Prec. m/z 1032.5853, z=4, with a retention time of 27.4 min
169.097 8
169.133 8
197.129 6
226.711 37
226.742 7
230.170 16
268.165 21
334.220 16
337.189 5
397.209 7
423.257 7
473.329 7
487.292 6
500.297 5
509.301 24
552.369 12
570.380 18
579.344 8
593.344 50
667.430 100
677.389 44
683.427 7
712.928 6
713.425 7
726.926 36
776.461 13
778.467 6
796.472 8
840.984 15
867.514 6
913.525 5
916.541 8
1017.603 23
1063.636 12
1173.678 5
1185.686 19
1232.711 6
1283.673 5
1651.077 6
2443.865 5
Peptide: [TMT6plex]-K[TMT6plex]EEATPAPAVVETPVK[TMT6plex]EPETTTAPVAEPPK[TMT6plex]P, probability 0.99
Mods: a TMT 6/10/11-plex tag on the N-terminus, a TMT 6/10/11-plex tag on K1, a TMT 6/10/11-plex tag on K16 and a TMT 6/10/11-plex tag on K30
Theoretical neutral mass: 4126.3225 Da
Precursor error: -2.5 ppm
Share of listed intensity explained: 85%
Cleavages seen: 16 of 30
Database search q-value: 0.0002
Stretches of unproven order: K1-E3, P6-A7, P8-A9, P14-E17, P18-A23, P24-V25, K30-P31
Fragment ions:
169.097 8 internal PA
169.133 8 internal PV-CO
197.129 6 internal PV
226.711 37 none
226.742 7 none
230.170 16 intact tag
268.165 21 internal PAV
334.220 16 y_4^2
337.189 5 internal PAPA
397.209 7 internal PVAE
423.257 7 b_3^2
473.329 7 y_2
487.292 6 none
500.297 5 b_5-H2O^2
509.301 24 b_5^2
552.369 12 y_3-H2O
570.380 18 y_3
579.344 8 none
593.344 50 b_7^2
667.430 100 y_4
677.389 44 b_9^2
683.427 7 internal PVK[TMT6plex]E
712.928 6 none
713.425 7 none
726.926 36 b_10^2
776.461 13 b_11^2
778.467 6 y_5-H2O
796.472 8 y_5
840.984 15 b_12^2
867.514 6 y_6
913.525 5 none
916.541 8 b_4
1017.603 23 b_5
1063.636 12 y_8
1173.678 5 y_18^2
1185.686 19 b_7
1232.711 6 b_17^2
1283.673 5 none
1651.077 6 none
2443.865 5 none

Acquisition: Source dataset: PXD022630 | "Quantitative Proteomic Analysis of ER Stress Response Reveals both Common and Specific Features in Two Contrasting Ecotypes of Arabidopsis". The sample was obtained from Arabidopsis thaliana. Digestion protease: trypsin. The spectra come from Q Exactive, and fragmentation was by HCD.